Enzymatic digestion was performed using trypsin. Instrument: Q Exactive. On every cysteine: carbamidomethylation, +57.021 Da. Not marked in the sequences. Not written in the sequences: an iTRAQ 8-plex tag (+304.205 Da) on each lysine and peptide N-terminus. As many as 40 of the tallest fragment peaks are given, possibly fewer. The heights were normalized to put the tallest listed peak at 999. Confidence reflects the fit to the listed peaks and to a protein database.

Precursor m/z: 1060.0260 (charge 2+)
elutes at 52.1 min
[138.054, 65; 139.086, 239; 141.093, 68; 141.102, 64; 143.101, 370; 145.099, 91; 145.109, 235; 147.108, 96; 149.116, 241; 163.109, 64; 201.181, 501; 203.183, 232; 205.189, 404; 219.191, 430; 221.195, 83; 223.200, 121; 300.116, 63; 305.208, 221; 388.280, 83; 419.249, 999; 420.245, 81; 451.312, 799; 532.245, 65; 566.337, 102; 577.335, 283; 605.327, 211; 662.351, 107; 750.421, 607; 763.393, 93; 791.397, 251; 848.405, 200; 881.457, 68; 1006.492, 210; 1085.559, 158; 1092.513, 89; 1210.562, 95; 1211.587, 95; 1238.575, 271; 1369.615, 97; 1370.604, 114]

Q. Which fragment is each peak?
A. [(300.116, "PSD internal"), (305.208, "intact tag"), (419.249, "b1"), (451.312, "y1"), (566.337, "y2"), (577.335, "a2"), (605.327, "b2"), (662.351, "b3"), (750.421, "y4"), (763.393, "a4"), (791.397, "b4"), (848.405, "b5"), (881.457, "y5"), (1085.559, "y7"), (1238.575, "b8"), (1369.615, "b9")]

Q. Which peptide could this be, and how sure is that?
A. NWGEGWGFMPSDK
How sure: 99%
Next best: none in contention

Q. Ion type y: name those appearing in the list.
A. y1, y2, y4, y5 and y7.

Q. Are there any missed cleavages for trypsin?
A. No missed sites.